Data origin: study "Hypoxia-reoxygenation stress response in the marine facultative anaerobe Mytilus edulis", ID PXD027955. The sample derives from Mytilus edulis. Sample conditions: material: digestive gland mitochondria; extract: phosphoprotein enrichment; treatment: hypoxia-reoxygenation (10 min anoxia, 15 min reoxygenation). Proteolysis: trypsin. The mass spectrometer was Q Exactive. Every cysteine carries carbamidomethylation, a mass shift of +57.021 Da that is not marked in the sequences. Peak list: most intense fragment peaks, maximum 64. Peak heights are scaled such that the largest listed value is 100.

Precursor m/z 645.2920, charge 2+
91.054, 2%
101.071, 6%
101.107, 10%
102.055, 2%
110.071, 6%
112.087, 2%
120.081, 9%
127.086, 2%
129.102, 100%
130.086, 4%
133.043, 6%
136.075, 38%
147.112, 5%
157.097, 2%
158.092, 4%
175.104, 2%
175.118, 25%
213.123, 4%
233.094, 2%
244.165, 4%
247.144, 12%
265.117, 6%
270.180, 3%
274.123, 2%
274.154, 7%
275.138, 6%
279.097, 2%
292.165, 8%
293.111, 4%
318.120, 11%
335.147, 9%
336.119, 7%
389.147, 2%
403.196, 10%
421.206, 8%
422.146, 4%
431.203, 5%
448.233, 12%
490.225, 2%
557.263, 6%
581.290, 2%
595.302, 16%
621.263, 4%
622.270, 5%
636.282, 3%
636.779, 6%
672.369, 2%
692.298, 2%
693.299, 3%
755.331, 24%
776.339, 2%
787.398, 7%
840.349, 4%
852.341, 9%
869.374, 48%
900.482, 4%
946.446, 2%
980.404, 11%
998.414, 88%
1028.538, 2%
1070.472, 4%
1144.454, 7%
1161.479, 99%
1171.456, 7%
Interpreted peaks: 1161.479 y8 | 998.414 y7 | 869.374 y6 | 136.075 immonium Y | 175.118 y1 | 755.331 y5 | 595.302 y4 | 448.233 y3 | 980.404 y7-H2O | 318.120 y2-NH3 | 101.107 a1 | 403.196 b3-H2O | 852.341 y6-NH3 | 335.147 y2 | 120.081 immonium F | 421.206 b3 | 292.165 b2 | 274.154 b2-H2O | 1144.454 y8-NH3 | 275.138 b2-NH3 | 636.779 precursor-NH3²⁺ | 265.117 internal YE-CO | 133.043 immonium C(cam) | 431.203 y3-NH3 | 158.092 y1-NH3 | 293.111 internal YE | 422.146 internal NCF | 636.282 precursor-H2O²⁺ | 112.087 immonium R-NH3 | 102.055 immonium E | 274.123 internal LC
Best candidate: KYENCFLCR
Assignment confidence: 99%
Could also be: -
Formula: C55H84N16O16S2; Theoretical neutral mass: 1288.5693 Da; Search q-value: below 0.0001; Source protein: phosphoenolpyruvate carboxykinase (GTP) (MEDL_62370, A0A8S3UYT5); Position in protein: 92-100; Protein's organism: Mytilus edulis; Stretches of unproven order: none